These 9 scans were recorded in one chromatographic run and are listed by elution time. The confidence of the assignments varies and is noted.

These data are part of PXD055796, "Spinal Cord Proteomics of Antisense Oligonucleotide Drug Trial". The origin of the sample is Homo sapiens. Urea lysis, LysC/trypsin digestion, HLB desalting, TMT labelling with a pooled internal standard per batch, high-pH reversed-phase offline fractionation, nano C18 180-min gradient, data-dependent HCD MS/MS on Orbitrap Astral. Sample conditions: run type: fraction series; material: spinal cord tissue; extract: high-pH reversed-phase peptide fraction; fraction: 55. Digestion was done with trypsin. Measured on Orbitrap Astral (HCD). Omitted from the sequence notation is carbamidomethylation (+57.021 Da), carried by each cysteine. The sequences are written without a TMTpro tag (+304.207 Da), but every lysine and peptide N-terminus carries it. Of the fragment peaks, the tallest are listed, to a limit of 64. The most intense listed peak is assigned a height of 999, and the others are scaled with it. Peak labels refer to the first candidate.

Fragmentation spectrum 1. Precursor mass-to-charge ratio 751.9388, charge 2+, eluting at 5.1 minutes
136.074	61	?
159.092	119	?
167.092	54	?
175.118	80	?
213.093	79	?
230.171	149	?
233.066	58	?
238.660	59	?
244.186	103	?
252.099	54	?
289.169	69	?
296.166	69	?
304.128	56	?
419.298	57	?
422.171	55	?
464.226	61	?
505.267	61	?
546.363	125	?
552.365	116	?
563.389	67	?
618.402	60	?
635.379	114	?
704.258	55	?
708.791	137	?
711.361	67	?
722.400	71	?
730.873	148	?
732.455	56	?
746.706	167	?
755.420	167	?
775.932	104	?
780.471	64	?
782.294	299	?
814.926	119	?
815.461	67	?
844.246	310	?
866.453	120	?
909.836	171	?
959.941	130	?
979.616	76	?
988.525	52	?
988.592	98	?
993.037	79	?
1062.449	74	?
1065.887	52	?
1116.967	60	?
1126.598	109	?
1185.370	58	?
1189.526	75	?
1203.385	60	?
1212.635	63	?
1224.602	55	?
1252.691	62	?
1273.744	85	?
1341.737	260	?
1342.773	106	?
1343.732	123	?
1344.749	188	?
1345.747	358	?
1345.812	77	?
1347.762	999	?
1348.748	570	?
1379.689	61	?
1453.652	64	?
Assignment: no reliable match

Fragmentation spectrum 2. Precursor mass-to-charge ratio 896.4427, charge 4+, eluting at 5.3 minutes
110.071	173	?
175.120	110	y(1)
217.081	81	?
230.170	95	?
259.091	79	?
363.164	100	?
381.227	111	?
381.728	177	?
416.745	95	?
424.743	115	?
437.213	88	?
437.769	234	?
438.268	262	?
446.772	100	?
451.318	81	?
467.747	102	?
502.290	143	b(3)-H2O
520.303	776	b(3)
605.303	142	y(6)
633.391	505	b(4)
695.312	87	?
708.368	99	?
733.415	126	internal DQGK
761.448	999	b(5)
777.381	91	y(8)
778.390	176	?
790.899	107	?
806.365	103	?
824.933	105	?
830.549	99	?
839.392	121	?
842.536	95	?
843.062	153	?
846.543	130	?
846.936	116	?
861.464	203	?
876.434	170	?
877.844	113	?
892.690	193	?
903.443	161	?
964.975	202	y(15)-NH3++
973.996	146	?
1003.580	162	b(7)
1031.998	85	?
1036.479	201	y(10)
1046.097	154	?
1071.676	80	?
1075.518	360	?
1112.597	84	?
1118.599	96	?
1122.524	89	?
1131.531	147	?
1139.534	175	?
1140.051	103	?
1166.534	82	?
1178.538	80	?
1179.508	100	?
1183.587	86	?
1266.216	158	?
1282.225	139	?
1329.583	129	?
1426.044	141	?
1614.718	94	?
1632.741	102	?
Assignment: SGALQIESSEESDQGKYECVATNSAGTR (highly likely, 90%)

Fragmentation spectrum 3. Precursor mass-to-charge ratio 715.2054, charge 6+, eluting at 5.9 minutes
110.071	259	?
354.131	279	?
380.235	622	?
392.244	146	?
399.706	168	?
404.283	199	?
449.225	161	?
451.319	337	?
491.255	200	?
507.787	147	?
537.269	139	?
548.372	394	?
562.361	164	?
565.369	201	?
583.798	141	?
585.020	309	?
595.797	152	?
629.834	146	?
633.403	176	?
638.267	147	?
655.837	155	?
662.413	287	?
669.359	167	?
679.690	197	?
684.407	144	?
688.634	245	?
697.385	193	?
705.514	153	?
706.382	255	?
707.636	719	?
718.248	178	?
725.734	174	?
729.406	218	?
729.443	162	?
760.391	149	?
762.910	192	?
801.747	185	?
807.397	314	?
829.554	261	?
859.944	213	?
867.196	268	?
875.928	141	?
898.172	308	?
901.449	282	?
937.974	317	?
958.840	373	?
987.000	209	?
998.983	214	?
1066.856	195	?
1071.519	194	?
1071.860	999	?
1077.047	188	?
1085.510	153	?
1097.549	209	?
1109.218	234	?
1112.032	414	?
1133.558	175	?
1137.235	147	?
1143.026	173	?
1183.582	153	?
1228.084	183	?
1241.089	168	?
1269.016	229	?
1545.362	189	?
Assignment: no confident match

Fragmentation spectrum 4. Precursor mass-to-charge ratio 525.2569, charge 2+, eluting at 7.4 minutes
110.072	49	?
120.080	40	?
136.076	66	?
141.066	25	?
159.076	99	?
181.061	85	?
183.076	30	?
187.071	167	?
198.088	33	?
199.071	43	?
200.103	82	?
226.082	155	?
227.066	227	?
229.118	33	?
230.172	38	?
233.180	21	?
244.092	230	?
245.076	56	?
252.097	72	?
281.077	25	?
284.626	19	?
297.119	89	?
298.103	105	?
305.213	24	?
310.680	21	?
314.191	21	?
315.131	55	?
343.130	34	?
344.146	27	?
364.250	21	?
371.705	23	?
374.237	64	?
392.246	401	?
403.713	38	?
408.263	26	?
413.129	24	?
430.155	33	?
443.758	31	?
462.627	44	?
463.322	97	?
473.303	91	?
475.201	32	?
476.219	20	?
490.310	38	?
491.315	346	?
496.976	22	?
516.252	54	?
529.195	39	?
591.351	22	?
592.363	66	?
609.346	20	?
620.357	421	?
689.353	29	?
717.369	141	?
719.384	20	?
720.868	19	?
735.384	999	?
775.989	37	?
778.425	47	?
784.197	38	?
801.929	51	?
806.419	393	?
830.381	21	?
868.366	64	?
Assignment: unassigned

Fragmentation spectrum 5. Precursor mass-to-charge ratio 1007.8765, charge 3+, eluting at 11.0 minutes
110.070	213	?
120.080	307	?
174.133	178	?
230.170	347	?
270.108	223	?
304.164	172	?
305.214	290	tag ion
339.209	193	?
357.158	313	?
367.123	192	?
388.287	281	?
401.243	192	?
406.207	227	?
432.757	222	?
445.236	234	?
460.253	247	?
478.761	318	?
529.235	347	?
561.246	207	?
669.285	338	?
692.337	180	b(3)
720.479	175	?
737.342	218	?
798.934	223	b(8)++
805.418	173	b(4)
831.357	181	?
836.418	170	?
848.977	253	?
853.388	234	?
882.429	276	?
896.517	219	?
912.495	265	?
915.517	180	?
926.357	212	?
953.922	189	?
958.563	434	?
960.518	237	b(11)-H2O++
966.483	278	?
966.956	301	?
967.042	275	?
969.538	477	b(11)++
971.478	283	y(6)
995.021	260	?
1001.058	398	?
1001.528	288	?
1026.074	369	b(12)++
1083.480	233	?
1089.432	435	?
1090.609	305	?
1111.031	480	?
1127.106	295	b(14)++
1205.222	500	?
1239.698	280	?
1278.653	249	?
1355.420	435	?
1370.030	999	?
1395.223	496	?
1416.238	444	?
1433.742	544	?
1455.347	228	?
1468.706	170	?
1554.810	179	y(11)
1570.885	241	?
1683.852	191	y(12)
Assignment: EEEITKEEIDILSDACSK (highly likely, 90%)

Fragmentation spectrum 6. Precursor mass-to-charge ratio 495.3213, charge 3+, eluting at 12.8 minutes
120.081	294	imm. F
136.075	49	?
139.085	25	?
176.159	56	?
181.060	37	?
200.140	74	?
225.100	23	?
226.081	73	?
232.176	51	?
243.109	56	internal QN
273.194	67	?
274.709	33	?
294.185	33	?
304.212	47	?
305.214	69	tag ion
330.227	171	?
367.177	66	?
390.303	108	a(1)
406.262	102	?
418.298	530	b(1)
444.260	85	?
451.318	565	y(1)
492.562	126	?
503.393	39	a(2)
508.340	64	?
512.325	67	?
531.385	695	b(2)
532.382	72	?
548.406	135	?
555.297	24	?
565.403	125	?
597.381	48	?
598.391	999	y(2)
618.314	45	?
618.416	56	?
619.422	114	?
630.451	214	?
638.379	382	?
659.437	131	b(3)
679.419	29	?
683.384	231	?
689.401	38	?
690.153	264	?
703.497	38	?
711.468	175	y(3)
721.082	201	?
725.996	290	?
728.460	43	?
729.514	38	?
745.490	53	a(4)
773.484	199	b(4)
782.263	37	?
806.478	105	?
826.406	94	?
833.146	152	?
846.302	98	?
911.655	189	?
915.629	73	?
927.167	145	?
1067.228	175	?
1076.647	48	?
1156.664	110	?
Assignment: LLQNLFK (about even, 45%) / LIQNLFK (about even, 45%) / anything else (less likely, 10%)
The I/L forms fit the peaks equally well.

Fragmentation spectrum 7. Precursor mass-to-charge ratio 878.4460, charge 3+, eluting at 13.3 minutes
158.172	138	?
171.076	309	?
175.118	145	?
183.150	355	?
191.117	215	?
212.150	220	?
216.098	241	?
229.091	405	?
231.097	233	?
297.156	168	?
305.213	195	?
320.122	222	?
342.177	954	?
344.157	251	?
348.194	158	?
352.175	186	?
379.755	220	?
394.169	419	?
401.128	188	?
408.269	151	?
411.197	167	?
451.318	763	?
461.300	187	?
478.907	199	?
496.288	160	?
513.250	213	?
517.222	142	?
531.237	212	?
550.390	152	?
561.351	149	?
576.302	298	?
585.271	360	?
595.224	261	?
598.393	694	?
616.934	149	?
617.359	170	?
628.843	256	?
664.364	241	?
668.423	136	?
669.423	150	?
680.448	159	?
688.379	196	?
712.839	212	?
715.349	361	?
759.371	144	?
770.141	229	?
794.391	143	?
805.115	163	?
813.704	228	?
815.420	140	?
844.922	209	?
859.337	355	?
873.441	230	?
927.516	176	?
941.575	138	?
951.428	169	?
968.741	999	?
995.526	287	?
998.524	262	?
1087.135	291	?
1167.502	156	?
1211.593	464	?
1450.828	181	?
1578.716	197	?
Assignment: no peptide assigned

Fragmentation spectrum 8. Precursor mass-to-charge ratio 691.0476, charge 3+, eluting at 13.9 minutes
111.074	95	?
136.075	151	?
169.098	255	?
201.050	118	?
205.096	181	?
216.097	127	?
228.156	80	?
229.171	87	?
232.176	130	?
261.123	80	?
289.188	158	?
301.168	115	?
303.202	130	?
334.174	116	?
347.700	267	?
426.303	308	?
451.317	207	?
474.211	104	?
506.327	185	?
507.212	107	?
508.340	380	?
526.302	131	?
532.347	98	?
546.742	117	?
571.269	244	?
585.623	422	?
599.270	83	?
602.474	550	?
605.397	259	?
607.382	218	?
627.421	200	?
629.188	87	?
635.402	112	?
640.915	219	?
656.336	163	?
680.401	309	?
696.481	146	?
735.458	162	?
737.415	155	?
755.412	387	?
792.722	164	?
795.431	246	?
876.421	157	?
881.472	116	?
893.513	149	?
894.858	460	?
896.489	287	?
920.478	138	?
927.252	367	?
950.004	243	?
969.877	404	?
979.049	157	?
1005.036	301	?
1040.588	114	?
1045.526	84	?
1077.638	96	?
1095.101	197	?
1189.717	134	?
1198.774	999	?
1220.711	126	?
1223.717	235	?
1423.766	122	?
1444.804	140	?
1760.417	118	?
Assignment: no reliable match

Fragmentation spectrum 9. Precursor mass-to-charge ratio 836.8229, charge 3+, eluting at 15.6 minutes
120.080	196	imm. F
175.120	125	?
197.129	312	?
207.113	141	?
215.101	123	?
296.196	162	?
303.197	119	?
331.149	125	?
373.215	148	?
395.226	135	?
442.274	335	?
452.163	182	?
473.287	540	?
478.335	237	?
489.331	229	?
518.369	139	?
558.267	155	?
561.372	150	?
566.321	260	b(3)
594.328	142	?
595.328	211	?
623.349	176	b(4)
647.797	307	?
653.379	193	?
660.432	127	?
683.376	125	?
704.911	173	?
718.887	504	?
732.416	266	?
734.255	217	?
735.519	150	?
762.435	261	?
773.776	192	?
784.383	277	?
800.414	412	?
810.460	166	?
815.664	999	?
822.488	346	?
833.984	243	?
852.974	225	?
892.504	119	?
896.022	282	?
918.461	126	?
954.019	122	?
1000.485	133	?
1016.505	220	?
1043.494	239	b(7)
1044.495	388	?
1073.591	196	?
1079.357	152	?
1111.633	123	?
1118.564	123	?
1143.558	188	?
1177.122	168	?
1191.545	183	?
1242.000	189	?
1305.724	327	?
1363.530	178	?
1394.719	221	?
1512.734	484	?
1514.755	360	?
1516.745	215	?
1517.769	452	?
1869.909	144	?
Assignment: GFGGPYCVPVVPLPSILK (less likely, 20%) / ALINMSSLPAQDKIRSR (less likely, 10%) / anything else (more likely than not, 70%)
More than one sequence is compatible with the scan.